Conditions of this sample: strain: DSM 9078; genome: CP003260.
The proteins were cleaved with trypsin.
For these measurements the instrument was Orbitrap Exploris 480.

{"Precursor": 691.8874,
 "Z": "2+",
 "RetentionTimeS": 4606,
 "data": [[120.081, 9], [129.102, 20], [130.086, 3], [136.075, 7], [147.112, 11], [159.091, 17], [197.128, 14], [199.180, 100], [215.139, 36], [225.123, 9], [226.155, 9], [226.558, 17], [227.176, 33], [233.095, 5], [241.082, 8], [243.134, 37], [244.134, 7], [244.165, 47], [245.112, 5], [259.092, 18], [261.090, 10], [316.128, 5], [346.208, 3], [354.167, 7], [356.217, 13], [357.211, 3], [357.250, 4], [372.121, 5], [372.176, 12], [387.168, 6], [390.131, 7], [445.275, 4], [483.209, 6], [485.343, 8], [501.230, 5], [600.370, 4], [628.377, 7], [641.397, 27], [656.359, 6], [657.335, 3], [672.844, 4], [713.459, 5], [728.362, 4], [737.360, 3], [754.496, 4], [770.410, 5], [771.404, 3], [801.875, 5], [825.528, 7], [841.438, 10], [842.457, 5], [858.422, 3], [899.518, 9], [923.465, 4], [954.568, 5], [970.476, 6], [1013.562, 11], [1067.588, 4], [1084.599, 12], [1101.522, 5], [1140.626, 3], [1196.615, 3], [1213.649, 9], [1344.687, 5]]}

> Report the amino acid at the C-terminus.
Lysine, symbol K.

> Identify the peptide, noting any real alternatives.
IEWQ[Deamidated]AIPVVQAK (very strong)

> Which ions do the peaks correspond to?
147.11 [y1], 346.21 [y3], 445.28 [y4], 641.40 [y6], 754.50 [y7], 825.53 [y8], 954.57 [y9], 1140.63 [y10], 243.13 [b2], 129.10 [y1-H2O], 130.09 [y1-NH3], 225.12 [b2-H2O], 215.14 [a2], 387.17 [int. WQ[Deamidated]A], 159.09 [imm W]

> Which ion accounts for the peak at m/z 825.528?
What appears at m/z 825.528 is y8, namely the last 8 residues (AIPVVQAK), charge 1+.